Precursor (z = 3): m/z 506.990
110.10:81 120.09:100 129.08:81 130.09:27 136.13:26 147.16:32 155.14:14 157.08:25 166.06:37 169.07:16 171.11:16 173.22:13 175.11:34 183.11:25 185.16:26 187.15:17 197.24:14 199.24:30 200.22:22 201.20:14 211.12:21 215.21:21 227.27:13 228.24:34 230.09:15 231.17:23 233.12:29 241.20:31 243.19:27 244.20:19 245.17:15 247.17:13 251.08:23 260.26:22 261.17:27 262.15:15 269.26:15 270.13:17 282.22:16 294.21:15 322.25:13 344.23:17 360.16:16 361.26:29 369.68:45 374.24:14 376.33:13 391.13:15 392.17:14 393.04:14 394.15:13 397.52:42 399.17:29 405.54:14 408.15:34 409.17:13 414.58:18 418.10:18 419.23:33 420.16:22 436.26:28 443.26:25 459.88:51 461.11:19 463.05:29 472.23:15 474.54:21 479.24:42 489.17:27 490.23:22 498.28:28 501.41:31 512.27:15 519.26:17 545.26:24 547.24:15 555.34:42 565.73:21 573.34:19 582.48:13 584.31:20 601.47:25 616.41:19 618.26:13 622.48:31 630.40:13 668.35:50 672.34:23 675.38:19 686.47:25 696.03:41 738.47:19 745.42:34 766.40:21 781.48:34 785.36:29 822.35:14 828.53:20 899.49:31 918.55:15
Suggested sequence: KFIIVHLLGTHIK
Confidence: 0.99
Modifications: none | Cleavages seen: 9 of 12
Fragment assignments:
110.10 → imm(H)
120.09 → imm(F)
129.08 → y1-H2O
147.16 → y1
260.26 → y2
369.68 → b6++
459.88 → y8++
498.28 → y4
555.34 → y5
601.47 → b5
622.48 → y11++
630.40 → b11++
668.35 → y6
696.03 → y12++
738.47 → b6
781.48 → y7
918.55 → y8

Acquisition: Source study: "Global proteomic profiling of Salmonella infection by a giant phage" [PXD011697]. The sample originates from Salmonella phage SPN3US. The sample: material: cells; medium: M9CA medium with glucose. Digestion protease: trypsin. The experiment used Orbitrap Fusion Lumos as its mass spectrometer. Low-resolution MS/MS; allow 0.5 m/z on fragment masses.